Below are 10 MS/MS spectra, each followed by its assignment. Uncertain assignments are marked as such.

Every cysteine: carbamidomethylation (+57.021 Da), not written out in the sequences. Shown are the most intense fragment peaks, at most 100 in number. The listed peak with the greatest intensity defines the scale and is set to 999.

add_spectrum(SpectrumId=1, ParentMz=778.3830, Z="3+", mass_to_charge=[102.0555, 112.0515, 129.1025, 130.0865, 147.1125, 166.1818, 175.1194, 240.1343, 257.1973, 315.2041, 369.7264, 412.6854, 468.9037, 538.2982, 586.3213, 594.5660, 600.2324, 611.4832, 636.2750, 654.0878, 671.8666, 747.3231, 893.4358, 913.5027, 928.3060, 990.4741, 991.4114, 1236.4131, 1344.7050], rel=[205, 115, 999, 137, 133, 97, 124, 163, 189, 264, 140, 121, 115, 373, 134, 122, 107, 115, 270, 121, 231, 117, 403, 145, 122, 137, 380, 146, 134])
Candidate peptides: no confident match

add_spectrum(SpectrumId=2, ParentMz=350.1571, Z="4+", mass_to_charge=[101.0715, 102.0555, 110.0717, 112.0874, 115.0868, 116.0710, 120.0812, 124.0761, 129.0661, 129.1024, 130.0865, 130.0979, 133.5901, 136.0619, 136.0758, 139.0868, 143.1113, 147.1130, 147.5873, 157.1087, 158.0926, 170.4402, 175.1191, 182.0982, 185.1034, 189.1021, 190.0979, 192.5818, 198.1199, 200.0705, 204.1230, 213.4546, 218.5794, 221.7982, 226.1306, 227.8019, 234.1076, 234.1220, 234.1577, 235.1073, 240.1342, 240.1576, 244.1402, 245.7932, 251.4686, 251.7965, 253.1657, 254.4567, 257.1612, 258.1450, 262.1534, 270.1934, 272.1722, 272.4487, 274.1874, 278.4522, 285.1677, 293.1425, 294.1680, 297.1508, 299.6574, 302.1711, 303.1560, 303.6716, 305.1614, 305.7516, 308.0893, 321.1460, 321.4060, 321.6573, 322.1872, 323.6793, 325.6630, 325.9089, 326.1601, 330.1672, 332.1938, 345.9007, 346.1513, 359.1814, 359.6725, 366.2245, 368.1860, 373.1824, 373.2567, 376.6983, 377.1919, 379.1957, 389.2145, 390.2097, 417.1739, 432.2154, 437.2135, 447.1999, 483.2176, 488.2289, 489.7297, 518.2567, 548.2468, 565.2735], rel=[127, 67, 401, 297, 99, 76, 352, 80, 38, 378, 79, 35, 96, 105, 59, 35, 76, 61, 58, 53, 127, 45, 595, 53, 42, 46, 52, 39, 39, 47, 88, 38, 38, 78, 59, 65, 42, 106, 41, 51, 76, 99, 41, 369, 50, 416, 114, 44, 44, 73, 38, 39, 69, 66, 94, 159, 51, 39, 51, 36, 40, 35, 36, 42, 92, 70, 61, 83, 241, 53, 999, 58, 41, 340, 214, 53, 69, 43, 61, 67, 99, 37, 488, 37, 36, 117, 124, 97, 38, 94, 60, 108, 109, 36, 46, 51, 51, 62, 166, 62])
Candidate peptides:
- HRS[Phospho]RTDQDFR (prob. 75%)
- HRSRT[Phospho]DQDFR (prob. 25%)
The peaks do not settle the modification site.
Interpreted peaks for the first candidate:
m/z 101.0715: immonium Q
m/z 110.0717: immonium H
m/z 112.0874: immonium R-NH3
m/z 120.0812: immonium F
m/z 147.5873: b2(2+)
m/z 157.1087: y1-H2O
m/z 158.0926: y1-NH3
m/z 175.1191: y1
m/z 182.0982: b3-H3PO4(2+)
m/z 278.4522: b6(3+)
m/z 294.1680: b2
m/z 305.1614: y2-NH3
m/z 322.1872: y2
m/z 325.6630: precursor-H3PO4(4+)
m/z 345.9007: precursor-NH3(4+)
m/z 346.1513: precursor-NH3(4+) iso1
m/z 368.1860: b6-H3PO4(2+)
m/z 373.1824: int. RTD
m/z 417.1739: b6(2+)
m/z 432.2154: b7-H3PO4(2+)
m/z 437.2135: y3
m/z 489.7297: b8-H3PO4(2+)
m/z 548.2468: y4-NH3
m/z 565.2735: y4

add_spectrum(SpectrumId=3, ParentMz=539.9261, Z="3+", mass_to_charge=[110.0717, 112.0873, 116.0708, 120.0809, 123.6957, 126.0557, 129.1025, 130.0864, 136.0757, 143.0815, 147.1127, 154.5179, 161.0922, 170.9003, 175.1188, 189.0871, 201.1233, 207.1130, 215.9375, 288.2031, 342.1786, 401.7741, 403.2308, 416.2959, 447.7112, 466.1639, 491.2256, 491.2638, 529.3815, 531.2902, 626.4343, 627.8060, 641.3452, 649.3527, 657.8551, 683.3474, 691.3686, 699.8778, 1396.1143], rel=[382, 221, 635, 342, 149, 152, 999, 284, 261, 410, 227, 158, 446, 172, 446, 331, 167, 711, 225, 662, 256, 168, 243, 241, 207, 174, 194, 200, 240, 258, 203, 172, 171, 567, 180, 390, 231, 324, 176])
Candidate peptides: unassigned

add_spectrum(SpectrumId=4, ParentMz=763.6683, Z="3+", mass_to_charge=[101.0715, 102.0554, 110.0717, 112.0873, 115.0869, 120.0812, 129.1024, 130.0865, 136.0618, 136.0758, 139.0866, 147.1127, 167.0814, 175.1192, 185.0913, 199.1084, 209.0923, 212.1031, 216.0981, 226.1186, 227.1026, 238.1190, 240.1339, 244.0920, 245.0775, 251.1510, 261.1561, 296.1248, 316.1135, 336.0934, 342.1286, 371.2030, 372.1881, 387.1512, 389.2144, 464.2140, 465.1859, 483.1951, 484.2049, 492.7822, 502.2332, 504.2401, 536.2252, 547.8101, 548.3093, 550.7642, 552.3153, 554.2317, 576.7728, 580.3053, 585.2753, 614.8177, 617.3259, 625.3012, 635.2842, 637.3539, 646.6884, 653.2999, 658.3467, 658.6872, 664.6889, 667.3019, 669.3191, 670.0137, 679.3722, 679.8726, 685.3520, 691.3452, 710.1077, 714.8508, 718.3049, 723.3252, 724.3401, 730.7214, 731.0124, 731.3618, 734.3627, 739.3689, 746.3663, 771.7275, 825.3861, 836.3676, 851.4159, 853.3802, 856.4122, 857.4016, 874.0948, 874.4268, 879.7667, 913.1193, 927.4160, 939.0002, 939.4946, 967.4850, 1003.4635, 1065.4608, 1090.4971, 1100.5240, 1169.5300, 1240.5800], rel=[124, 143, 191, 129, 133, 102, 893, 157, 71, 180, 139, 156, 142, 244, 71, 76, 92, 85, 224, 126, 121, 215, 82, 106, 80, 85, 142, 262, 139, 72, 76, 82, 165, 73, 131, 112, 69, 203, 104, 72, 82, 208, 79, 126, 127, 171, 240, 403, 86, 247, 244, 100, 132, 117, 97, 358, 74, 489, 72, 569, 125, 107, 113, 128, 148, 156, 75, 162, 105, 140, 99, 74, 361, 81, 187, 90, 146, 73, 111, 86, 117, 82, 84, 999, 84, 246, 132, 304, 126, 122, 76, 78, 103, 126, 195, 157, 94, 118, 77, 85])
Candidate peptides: no peptide assigned

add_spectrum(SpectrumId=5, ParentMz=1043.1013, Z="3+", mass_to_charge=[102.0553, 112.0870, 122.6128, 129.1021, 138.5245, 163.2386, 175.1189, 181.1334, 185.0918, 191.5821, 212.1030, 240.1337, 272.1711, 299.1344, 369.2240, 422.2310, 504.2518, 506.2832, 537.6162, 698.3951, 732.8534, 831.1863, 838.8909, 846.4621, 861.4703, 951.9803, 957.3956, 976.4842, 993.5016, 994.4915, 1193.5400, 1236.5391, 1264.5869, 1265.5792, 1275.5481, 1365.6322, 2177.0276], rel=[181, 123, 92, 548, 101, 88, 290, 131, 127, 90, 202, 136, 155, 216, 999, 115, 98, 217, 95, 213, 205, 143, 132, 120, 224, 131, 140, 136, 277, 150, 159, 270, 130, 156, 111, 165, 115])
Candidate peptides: unassigned

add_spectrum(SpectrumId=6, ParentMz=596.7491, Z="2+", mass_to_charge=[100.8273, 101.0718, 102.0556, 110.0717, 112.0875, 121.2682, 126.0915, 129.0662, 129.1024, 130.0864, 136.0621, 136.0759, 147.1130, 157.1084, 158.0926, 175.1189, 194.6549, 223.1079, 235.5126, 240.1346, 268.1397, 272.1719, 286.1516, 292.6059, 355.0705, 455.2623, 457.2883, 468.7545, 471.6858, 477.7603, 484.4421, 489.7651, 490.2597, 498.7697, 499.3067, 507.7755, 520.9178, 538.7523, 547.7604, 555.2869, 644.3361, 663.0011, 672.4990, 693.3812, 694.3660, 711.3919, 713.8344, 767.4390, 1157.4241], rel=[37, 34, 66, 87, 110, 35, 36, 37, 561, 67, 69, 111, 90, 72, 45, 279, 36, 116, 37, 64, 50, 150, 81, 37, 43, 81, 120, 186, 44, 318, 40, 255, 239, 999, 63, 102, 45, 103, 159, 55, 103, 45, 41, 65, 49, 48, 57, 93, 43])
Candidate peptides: no confident match

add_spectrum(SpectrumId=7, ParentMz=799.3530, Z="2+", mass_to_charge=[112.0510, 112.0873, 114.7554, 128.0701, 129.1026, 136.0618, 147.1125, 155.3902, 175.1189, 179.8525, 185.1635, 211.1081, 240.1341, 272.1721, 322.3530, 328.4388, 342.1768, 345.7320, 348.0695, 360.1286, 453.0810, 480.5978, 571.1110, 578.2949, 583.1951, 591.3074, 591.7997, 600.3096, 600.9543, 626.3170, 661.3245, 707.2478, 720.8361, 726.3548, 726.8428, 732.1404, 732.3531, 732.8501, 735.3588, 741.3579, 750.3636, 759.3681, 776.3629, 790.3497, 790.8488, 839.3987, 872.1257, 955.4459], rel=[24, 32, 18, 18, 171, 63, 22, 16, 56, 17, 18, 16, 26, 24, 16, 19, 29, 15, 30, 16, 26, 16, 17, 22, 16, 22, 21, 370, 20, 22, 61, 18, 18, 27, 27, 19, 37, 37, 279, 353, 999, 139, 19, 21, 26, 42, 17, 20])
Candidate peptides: not identified

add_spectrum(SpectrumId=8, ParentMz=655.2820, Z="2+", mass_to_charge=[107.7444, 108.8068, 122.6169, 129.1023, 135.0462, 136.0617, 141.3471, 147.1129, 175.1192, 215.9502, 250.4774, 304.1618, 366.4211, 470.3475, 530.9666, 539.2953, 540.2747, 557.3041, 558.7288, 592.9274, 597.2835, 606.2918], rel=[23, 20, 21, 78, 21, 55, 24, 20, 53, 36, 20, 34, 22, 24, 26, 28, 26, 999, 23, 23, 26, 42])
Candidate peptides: none found

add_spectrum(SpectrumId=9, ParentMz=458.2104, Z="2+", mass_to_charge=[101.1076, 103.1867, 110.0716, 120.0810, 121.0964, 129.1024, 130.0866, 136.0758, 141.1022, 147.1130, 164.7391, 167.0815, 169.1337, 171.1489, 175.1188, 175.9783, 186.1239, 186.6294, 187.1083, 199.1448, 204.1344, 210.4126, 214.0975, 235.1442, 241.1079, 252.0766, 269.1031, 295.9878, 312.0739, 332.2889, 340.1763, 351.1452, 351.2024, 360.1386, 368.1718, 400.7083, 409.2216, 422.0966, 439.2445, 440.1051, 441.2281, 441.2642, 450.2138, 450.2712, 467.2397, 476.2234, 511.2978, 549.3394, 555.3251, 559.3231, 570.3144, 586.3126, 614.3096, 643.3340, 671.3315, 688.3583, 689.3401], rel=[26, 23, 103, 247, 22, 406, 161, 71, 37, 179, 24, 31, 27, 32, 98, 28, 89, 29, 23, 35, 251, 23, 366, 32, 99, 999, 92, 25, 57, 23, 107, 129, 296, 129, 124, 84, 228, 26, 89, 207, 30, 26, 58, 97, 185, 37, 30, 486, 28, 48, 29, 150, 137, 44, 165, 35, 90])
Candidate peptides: unidentified

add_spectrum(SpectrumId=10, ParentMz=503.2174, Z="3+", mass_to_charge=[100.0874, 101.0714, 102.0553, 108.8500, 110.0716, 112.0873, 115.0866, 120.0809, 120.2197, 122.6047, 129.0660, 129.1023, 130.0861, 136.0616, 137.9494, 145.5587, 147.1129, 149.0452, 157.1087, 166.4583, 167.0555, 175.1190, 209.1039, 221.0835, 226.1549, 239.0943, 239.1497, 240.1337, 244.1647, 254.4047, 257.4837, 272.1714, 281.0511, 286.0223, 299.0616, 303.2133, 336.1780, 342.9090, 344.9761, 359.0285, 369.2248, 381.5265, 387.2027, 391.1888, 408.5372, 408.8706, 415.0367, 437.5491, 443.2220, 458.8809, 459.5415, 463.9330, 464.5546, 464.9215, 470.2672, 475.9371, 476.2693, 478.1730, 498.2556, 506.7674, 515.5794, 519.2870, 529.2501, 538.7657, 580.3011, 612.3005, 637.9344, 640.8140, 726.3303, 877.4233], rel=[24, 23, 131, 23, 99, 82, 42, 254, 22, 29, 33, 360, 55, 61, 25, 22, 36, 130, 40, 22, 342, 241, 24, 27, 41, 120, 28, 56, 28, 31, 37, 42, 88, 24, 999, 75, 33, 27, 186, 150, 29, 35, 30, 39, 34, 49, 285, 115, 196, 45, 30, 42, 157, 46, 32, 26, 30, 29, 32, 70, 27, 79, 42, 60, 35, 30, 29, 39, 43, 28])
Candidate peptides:
- EGFGRQS[Phospho]M[Oxidation]SEKR (prob. 95%)
- EGFGRQSM[Oxidation]S[Phospho]EKR (prob. 5%)
The peaks do not settle the modification site.
Interpreted peaks for the first candidate:
m/z 101.0714: immonium Q
m/z 102.0553: a1
m/z 112.0873: immonium R-NH3
m/z 120.0809: immonium F
m/z 157.1087: y1-H2O
m/z 175.1190: y1
m/z 303.2133: y2
m/z 519.2870: y4
m/z 529.2501: b5-H2O
m/z 538.7657: y9-H3PO4(2+)
m/z 612.3005: y10-H3PO4(2+)
m/z 640.8140: y11-H3PO4(2+)

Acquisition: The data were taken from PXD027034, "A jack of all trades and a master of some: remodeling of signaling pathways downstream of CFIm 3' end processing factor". In terms of species, the sample is from Homo sapiens. Acquisition was done on Q Exactive HF.